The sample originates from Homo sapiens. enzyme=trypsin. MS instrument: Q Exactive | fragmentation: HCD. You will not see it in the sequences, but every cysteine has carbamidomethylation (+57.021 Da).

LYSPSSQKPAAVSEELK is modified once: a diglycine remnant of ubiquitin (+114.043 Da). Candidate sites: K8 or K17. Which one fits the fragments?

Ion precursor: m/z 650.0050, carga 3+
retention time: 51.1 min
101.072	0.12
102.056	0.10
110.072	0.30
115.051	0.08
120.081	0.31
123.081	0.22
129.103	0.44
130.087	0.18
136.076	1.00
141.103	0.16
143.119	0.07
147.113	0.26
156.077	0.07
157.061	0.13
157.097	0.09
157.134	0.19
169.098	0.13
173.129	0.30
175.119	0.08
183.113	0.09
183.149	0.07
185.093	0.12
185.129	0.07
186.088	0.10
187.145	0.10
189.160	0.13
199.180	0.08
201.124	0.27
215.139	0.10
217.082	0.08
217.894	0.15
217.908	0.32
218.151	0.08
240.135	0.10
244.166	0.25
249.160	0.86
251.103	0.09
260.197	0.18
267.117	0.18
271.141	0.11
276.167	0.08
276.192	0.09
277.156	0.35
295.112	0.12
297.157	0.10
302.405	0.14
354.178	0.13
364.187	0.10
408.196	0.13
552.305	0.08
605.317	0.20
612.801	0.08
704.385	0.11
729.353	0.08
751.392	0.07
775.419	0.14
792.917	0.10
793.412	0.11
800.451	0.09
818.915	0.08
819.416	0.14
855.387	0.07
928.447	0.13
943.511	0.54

The ion evidence from y1 at 147.113, y5 at 605.317 and y9 at 943.511 matches a modified K8 and not a modification on K17. The modification is located at K8, i.e. LYSPSSQK[GG]PAAVSEELK.

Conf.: 99%
Peak labels:
- y1, 147.113
- y2, 260.197
- y5, 605.317
- y6, 704.385
- y7, 775.419
- y9, 943.511
- y14^2+, 792.917
- b2, 277.156
- b3, 364.187
- y1-H2O, 129.103
- y1-NH3, 130.087
- a2, 249.160
- int PAA, 240.135
- immonium Q, 101.072
- immonium E, 102.056
- immonium Y, 136.076
- y14^2+ isotope, 793.412